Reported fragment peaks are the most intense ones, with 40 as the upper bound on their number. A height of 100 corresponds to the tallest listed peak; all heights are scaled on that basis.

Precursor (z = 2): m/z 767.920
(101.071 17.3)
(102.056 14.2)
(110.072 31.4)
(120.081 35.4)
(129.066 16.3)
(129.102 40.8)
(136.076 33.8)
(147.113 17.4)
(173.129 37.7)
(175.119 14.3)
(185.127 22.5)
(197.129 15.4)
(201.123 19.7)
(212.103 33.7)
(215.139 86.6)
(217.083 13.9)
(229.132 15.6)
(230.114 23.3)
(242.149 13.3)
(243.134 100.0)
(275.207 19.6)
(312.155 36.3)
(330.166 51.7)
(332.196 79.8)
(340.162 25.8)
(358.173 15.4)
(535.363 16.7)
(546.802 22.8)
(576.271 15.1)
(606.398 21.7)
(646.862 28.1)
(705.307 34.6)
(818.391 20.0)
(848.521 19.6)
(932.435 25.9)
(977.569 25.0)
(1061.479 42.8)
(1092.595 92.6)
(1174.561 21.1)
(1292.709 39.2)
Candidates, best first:
1. IESLN(deam)EEIAFLKK, probability 99%
Modified residues: deamidation on N5
Calculated mass: 1533.8290 Da
Matched intensity: 67%
Cleavages seen: 9 of 12
From protein: Desmin (DES, P17661)
Position in protein: 229-241
Organism: Homo sapiens
Precursor neutral mass: 1533.825 Da
Interpreted peaks: 243.13 b2, 1092.60 y9, 215.14 a2, 332.20 IAF internal, 330.17 b3, 129.10 y1-H2O, 1292.71 y11, 173.13 SL-CO internal, 312.16 b3-H2O, 120.08 immonium F, 646.86 y11 2+, 977.57 y8, 546.80 y9 2+, 185.13 IA internal, 606.40 y5, 201.12 SL internal, 275.21 y2, 848.52 y7, 147.11 y1, 535.36 y4, 102.06 immonium E, 217.08 ES internal

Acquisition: Material from Homo sapiens was analysed. Sample details: material: prostate tissue, FFPE radical prostatectomy; method: Super-SILAC spike-in standard, Q Exactive; extract: whole cell protein extract, FASP digest, SAX fractionation. The protein sample was treated with trypsin for digestion. Dissociation method: HCD.